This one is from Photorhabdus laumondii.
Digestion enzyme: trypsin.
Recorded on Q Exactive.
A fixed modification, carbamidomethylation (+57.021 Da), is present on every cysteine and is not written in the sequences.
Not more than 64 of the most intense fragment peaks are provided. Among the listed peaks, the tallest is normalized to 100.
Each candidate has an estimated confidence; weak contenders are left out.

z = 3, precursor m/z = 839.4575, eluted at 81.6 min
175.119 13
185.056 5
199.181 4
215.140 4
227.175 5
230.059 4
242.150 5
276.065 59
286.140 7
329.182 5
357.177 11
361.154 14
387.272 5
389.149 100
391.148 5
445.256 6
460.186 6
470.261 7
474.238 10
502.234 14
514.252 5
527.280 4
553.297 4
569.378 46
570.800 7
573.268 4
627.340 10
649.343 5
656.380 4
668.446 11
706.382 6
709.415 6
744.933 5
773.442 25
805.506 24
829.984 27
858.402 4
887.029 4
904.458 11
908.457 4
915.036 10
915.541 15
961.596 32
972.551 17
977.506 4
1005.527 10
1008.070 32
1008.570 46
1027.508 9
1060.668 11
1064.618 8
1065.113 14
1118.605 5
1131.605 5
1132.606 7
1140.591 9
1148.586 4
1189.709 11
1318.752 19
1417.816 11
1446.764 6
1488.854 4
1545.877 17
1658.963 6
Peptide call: CDLIADGIIGAVEEVGVHVPVVVR (very strong)
Modifications: only the fixed ones; Formula: C111H186N30O34S; Calculated mass: 2515.3468 Da; Mass error: +1.5 ppm; Share of listed intensity explained: 79%; Bonds covered: 17 of 23; Protein match: Succinate--CoA ligase [ADP-forming] subunit beta (sucC, Q7N6V5); Location: 325-348; Taxon: Photorhabdus laumondii; Precursor neutral mass: 2515.351 Da; Order not fixed by the main ion series: C1-D2, G7-I8, G16-V17, P20-V23
Peak labels:
175.119 13 y1
185.056 5 unknown
199.181 4 internal LI-CO
215.140 4 unknown
227.175 5 internal LI
230.059 4 unknown
242.150 5 internal IGA
276.065 59 b2
286.140 7 internal DGI
329.182 5 unknown
357.177 11 internal IADG
361.154 14 a3
387.272 5 unknown
389.149 100 b3
391.148 5 unknown
445.256 6 unknown
460.186 6 unknown
470.261 7 unknown
474.238 10 a4
502.234 14 b4
514.252 5 unknown
527.280 4 unknown
553.297 4 unknown
569.378 46 y5
570.800 7 unknown
573.268 4 b5
627.340 10 unknown
649.343 5 unknown
656.380 4 unknown
668.446 11 y6
706.382 6 unknown
709.415 6 y13++
744.933 5 y14++
773.442 25 y15++
805.506 24 y7
829.984 27 y16++
858.402 4 b8
887.029 4 unknown
904.458 11 unknown
908.457 4 unknown
915.036 10 y18++
915.541 15 y18++ isotope
961.596 32 y9
972.551 17 y19++
977.506 4 unknown
1005.527 10 unknown
1008.070 32 y20++
1008.570 46 y20++ isotope
1027.508 9 unknown
1060.668 11 y10
1064.618 8 y21++
1065.113 14 y21++ isotope
1118.605 5 unknown
1131.605 5 unknown
1132.606 7 unknown
1140.591 9 unknown
1148.586 4 unknown
1189.709 11 y11
1318.752 19 y12
1417.816 11 y13
1446.764 6 unknown
1488.854 4 y14
1545.877 17 y15
1658.963 6 y16